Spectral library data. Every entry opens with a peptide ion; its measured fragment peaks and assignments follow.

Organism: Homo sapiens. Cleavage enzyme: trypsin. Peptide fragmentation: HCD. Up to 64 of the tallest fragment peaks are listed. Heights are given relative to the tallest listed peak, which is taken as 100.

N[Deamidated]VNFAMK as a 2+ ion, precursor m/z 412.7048
100.076	2	?
102.055	4	?
104.053	4	Imm-M
110.072	6	?
116.071	6	?
120.081	12	Imm-F
123.117	2	?
127.087	2	?
128.071	4	?
129.102	21	y_1-H2O
130.065	3	?
130.086	14	y_1-NH3
133.086	7	?
136.076	5	?
140.144	4	?
141.102	12	?
143.082	5	?
147.113	24	y_1
161.092	4	?
169.097	7	?
170.081	6	?
171.076	8	?
173.128	4	?
175.119	7	?
183.113	2	?
187.108	100	a_2
189.087	2	?
197.128	4	?
200.139	2	?
201.124	3	?
202.107	4	?
215.103	7	b_2
215.139	3	?
219.113	3	internal-FA
221.127	3	?
228.134	2	?
229.117	3	?
234.124	6	internal-NF-CO
243.135	3	?
245.092	2	?
260.143	2	y_2-H2O
262.119	19	internal-NF
272.124	4	?
278.153	19	y_2
282.108	2	?
284.683	2	?
288.203	2	?
294.180	5	?
300.118	6	?
316.130	3	?
329.147	3	b_3
333.155	27	internal-NFA
349.190	16	y_3
383.194	5	?
407.267	2	?
451.191	3	?
496.260	10	y_4
536.304	3	?
574.336	2	?
593.274	7	y_5-NH3
610.302	37	y_5
635.374	3	?
709.374	6	y_6
710.362	3	?
Confidence in the match: 0.90

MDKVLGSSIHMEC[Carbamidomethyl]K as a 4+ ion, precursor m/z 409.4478
104.053	79	Imm-M
106.049	4	?
110.071	47	Imm-H
117.066	4	internal-GS-CO
120.081	17	?
129.102	100	y_1-H2O
130.086	13	y_1-NH3
133.043	7	Imm-C(cam)
136.076	5	?
145.061	4	internal-GS
147.113	18	y_1
171.113	7	internal-LG
173.128	10	?
175.119	4	?
177.102	5	?
183.149	5	?
184.108	6	?
185.165	19	internal-VL-CO
198.124	4	?
199.623	7	?
209.092	14	?
213.159	7	internal-VL
214.082	9	?
223.625	5	?
226.118	30	?
244.129	25	internal-DK
246.126	4	?
251.150	4	internal-IH
256.165	24	?
269.106	6	internal-HM
280.167	11	?
289.132	5	y_2-H2O
299.171	4	?
307.143	36	y_2
315.202	8	?
325.186	11	?
327.166	8	?
331.208	7	?
343.197	16	internal-DKV
352.646	29	y_5^2
375.169	5	b_3
377.176	7	?
397.446	4	?
397.697	4	?
398.149	4	internal-HME
418.175	10	y_3-H2O
428.286	10	?
436.185	9	y_3
452.704	11	y_7^2
456.228	4	b_4-H2O
474.237	13	b_4
482.235	5	?
496.219	15	y_8^2
501.913	4	y_13^3
515.725	7	y_9-H2O^2
524.730	41	y_9^2
567.226	29	y_4
581.272	26	y_10^2
630.806	5	y_11^2
704.284	31	y_5
742.318	5	?
817.369	5	y_6
904.404	5	y_7
1048.453	12	y_9
Confidence in the match: 0.99

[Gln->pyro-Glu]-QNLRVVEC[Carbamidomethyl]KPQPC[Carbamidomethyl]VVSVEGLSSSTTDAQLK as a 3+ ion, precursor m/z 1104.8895
258.090	10	internal-PC[Carbamidomethyl]
260.196	9	y_2
357.161	15	internal-PC[Carbamidomethyl]V
456.228	14	internal-PC[Carbamidomethyl]VV
459.293	35	y_4
660.835	5	?
668.846	6	y_13^2
681.338	5	internal-PQPC[Carbamidomethyl]VV
693.405	43	b_6
796.885	6	b_13^2
822.448	58	b_7
832.921	10	?
846.422	24	b_14^2
863.450	14	y_8
881.959	5	?
895.950	34	b_15^2
930.469	11	b_16-H2O^2
939.480	11	b_16^2
940.462	10	?
950.475	27	y_9
975.509	5	?
982.483	37	b_8
988.999	6	b_17^2
989.489	27	y_19^2
999.487	19	?
1000.505	5	?
1037.508	55	y_10
1053.527	24	b_18^2
1073.485	5	?
1082.028	11	b_19^2
1098.895	9	p-H2O^3
1101.360	8	?
1102.045	15	y_21^2
1110.569	55	b_9
1124.581	4	?
1138.578	20	b_20^2
1150.592	15	y_11
1166.093	5	y_22^2
1182.590	6	?
1183.119	10	?
1207.617	68	b_10
1246.124	5	y_23^2
1254.646	10	?
1307.697	10	?
1318.664	10	b_11-NH3
1319.651	11	b_24^2
1335.681	46	b_11
1336.665	100	y_13
1338.655	18	?
1427.671	6	b_26^2
1428.198	28	?
1428.680	12	?
1435.718	19	y_14
1436.719	20	y_14 iso1
1463.729	5	?
1522.766	66	y_15
1527.728	15	?
1528.258	13	?
1621.822	36	y_16
1720.875	5	y_17
1881.885	5	?
1978.001	26	y_19
1978.979	25	?
1979.954	21	?
Confidence in the match: 0.99

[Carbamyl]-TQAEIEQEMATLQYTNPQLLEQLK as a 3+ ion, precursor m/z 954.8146
209.426	7	?
212.104	9	internal-NP
226.119	8	internal-PQ
226.587	6	?
230.113	16	?
242.150	9	internal-LQ
243.132	8	internal-EI
255.108	43	b_2-H2O
273.119	14	b_2
318.145	12	?
339.201	10	internal-PQL
339.240	8	?
344.156	57	b_3
353.222	8	?
354.145	10	?
371.228	8	y_3-NH3
387.152	12	internal-EQE
456.176	9	b_4-NH3
465.331	8	?
473.198	68	b_4
517.296	12	y_4
586.282	31	b_5
657.355	42	?
670.320	10	?
769.836	9	?
793.539	11	?
854.966	10	?
871.520	11	y_7
899.702	11	?
929.419	13	?
968.582	100	y_8
972.420	16	b_8
985.474	12	?
988.474	12	?
998.510	11	?
1057.610	12	?
1082.604	36	y_9
1135.874	12	?
1146.537	13	?
1183.672	43	y_10
1198.251	12	?
1346.728	47	y_11
1457.760	18	y_12-NH3
1474.795	43	y_12
1588.833	15	?
1792.110	12	?
2098.796	12	?
Confidence in the match: 0.99